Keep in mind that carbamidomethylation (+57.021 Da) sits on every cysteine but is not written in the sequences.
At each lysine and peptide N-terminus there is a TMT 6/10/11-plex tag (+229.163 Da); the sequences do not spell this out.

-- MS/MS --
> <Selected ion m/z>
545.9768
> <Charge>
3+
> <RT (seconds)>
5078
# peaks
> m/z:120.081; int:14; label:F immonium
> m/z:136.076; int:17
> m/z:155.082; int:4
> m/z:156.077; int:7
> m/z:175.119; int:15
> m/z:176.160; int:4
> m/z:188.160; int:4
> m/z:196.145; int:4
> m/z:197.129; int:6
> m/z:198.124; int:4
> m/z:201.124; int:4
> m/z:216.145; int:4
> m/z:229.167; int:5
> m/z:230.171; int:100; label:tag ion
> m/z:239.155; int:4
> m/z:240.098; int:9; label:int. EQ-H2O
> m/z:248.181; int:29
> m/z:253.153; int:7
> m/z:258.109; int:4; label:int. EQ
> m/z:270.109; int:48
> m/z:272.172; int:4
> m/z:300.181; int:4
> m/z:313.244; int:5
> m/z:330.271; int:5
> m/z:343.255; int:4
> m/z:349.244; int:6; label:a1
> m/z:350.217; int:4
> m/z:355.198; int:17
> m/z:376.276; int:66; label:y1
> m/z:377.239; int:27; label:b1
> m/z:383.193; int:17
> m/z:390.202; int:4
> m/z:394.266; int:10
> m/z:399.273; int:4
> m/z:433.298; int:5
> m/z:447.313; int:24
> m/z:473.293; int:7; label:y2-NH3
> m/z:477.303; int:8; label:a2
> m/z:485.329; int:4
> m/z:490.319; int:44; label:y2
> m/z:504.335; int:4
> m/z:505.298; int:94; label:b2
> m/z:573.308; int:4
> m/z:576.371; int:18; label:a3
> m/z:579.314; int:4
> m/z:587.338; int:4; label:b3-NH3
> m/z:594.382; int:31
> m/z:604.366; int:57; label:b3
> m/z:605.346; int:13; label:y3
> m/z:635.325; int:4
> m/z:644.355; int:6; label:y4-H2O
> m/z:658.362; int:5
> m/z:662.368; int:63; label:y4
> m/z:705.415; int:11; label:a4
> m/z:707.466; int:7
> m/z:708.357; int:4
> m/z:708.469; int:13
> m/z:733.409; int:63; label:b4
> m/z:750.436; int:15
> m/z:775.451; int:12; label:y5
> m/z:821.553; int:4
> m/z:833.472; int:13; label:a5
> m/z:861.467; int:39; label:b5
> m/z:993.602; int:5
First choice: FQVEQIGDNK (confidence 99%)
PTMs: only the fixed ones; Calculated mass: 1634.9034 Da; Precursor mass error: +3.2 ppm; Matched intensity: 64%; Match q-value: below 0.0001; Measured neutral mass: 1634.909 Da

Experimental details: The origin of the sample is Mus musculus. The sample: material: spinal cord, Triton X-100 insoluble fraction; extract: 0.5% Triton X-100 insoluble fraction. The proteins were cleaved with trypsin. Instrument for these spectra: Orbitrap Fusion Lumos.